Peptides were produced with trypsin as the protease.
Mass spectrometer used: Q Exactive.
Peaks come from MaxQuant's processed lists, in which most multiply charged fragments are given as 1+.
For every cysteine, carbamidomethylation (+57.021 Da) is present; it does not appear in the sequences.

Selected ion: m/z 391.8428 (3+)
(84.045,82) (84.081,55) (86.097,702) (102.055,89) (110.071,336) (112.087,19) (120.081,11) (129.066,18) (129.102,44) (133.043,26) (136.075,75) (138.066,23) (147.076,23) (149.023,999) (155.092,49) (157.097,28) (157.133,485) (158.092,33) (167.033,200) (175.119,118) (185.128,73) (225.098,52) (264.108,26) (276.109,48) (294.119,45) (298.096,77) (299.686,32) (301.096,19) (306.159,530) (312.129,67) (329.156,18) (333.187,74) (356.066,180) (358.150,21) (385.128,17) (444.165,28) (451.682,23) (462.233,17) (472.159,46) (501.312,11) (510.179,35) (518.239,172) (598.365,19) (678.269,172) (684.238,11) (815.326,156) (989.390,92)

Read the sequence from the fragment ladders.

For the precursor at m/z 391.8428 in charge state 3+, the neutral mass is 1172.507 Da.

y ladder as read from the C-terminus, with water plus a proton (19.018) as the base:
y1 175.119: +156.101 = R
y2 306.159: +131.040 = M
y4 518.239: +212.080 = a gap (could be D + P, in either order)
y5 678.269: +160.030 = C(+57.02)
y6 815.326: +137.057 = H
y8 989.390: +174.064 = a mass that would fit S + S
Last y ion to MH+: 184.12 = a gap (could be A + L/I, in either order)

These singly charged ions give only part of the sequence: [184.12][174.064]HC[212.080]MR.

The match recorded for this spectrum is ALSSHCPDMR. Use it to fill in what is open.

184.12 Da is AL, whose residues add up to 184.121.
174.064 Da is SS, whose residues add up to 174.064.
212.080 Da is PD, whose residues add up to 212.080.
Total: 1172.507 Da calculated, 1172.507 Da from the precursor.

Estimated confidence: 99%
Marked peaks: 86.10 [imm L/I]; 110.07 [imm H]; 112.09 [imm R-NH3]; 133.04 [imm C(cam)]; 157.13 [a2]; 158.09 [y1-NH3]; 175.12 [y1]; 185.13 [b2]; 225.10 [SH internal]; 294.12 [SSH-H2O internal]; 298.10 [HC internal]; 306.16 [y2]; 312.13 [SSH internal]; 385.13 [SHC internal]; 451.68 [y7++]; 472.16 [SSHC internal]; 510.18 [HCPD internal]; 518.24 [y4]; 678.27 [y5]; 815.33 [y6]; 989.39 [y8]